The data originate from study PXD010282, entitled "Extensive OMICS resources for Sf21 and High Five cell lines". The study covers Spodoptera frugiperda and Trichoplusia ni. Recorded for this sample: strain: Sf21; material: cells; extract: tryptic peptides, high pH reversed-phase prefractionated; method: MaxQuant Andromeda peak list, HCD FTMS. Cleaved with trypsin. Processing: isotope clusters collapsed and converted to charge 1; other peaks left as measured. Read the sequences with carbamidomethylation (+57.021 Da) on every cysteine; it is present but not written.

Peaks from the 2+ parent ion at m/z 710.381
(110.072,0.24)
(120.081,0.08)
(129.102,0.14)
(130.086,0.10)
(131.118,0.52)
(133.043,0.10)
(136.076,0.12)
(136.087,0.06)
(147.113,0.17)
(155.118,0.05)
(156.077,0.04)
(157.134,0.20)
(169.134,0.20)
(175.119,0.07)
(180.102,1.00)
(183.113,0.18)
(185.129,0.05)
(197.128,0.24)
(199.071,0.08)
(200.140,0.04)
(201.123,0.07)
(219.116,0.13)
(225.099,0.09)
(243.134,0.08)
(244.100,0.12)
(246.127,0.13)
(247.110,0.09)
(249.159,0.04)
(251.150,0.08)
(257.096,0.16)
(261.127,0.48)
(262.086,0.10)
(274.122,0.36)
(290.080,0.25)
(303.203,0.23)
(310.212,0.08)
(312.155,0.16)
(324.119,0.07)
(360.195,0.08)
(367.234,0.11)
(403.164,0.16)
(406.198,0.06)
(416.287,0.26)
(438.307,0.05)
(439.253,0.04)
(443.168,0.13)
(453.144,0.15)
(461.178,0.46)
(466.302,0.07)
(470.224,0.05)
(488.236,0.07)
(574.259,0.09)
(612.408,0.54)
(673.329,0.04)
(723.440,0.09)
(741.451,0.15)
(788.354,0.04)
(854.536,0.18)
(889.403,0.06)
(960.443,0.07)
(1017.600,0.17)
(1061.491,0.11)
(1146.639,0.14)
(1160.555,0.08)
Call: LCEYLEPVIGVK
Est. probability: 0.99
Other contenders: none
Mods: only the fixed ones
Formula: C65H106N14O19S
Explained intensity: 36%
Backbone bonds with an ion: 8 of 11
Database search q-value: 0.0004
Labelled peaks: 612.408 -> y6; 274.122 -> b2; 416.287 -> y4; 303.203 -> y3; 854.536 -> y8; 1017.600 -> y9; 147.113 -> y1; 403.164 -> b3; 741.451 -> y7; 453.144 -> int. CEY; 1146.639 -> y10; 129.102 -> y1-H2O; 246.127 -> a2; 136.076 -> imm Y; 367.234 -> int. PVIG; 133.043 -> imm C(cam); 130.086 -> y1-NH3; 723.440 -> y7-H2O; 310.212 -> int. PVI; 466.302 -> int. PVIGV; 406.198 -> int. EYL; 439.253 -> int. LEPV